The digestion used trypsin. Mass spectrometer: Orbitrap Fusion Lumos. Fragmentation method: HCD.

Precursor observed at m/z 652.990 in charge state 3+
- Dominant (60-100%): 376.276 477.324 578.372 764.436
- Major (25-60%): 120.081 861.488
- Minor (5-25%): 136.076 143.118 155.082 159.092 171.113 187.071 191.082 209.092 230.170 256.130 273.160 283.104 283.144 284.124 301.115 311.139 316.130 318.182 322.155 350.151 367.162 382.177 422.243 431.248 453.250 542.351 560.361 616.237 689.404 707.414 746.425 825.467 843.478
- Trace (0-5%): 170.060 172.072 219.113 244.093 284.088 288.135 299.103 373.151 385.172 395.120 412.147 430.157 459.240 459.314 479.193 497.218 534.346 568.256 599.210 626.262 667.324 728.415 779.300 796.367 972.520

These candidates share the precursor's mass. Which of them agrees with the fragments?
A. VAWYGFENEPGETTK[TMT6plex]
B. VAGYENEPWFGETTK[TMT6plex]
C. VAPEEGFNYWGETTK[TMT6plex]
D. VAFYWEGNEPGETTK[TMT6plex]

Candidate D. b and y ions with a match: 8 for A, 6 for B, 6 for C and 11 for D.

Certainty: confident
Peak identities: {"376.28": "y1", "477.32": "y2", "578.37": "y3", "707.41": "y4", "764.44": "y5", "861.49": "y6", "431.25": "y6^2", "171.11": "b2", "318.18": "b3", "667.32": "b5", "796.37": "b6", "459.31": "y2-H2O", "560.36": "y3-H2O", "689.40": "y4-H2O", "746.43": "y5-H2O", "843.48": "y6-H2O", "422.24": "y6-H2O^2", "972.52": "y7-H2O", "143.12": "a2", "155.08": "internal-PG", "172.07": "internal-GN", "187.07": "internal-EG", "219.11": "internal-AF", "244.09": "internal-NE", "283.10": "internal-EGN-H2O", "283.14": "internal-FY-CO", "284.12": "internal-EPG", "288.14": "internal-WE-CO", "301.12": "internal-EGN", "311.14": "internal-FY", "316.13": "internal-WE", "322.16": "internal-YW-CO", "350.15": "internal-YW", "373.15": "internal-WEG", "382.18": "internal-AFY", "385.17": "internal-PGET", "430.16": "internal-EGNE", "479.19": "internal-YWE", "497.22": "internal-FYW", "568.26": "internal-AFYW", "626.26": "internal-FYWE", "120.08": "imm F", "136.08": "imm Y", "159.09": "imm W", "230.17": "tag ion"}